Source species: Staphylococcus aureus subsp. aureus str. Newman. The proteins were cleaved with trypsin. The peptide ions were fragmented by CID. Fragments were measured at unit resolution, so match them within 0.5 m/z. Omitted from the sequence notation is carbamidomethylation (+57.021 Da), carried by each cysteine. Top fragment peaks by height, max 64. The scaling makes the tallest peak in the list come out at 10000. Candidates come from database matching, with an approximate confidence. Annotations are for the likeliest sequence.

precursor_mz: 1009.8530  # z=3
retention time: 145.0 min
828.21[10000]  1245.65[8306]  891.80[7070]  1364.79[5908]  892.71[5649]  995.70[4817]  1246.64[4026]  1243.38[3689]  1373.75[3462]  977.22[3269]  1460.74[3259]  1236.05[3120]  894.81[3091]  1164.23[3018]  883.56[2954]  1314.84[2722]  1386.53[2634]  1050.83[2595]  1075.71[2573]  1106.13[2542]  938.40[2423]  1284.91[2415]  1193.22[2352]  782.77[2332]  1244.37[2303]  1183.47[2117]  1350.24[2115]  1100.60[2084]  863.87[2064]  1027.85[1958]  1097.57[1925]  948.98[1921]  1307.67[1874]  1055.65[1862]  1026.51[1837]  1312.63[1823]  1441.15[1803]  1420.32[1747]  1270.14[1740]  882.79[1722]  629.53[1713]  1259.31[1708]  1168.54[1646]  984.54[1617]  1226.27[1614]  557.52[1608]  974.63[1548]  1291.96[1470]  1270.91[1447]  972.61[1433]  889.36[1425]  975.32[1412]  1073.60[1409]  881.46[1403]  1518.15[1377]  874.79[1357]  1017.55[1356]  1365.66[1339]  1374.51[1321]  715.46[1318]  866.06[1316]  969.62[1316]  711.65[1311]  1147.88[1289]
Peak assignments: 881.46 y8 | 1314.84 y12 | 828.21 y15++ | 891.80 y16++ | 948.98 y17++ | 977.22 y18++ | 1050.83 y19++ | 1236.05 y22++ | 1075.71 b9 | 1245.65 b11 | 1373.75 b12 | 1246.64 b11 iso1
Leading candidate: ITEDVLEQFGIQPNEASQFVNTIADIK(+8)
ID confidence: high
Modified residues: a heavy SILAC label on K27
Precursor mass error: +1.4 ppm
Intensity explained: 32%
Protein match: RecJ-like phosphoesterase (NWMN_1598, A0A0H3K906)
Residues whose order the peaks leave open: I1-V5, L6-Q8, P13-E15, A16-F19, V20-K27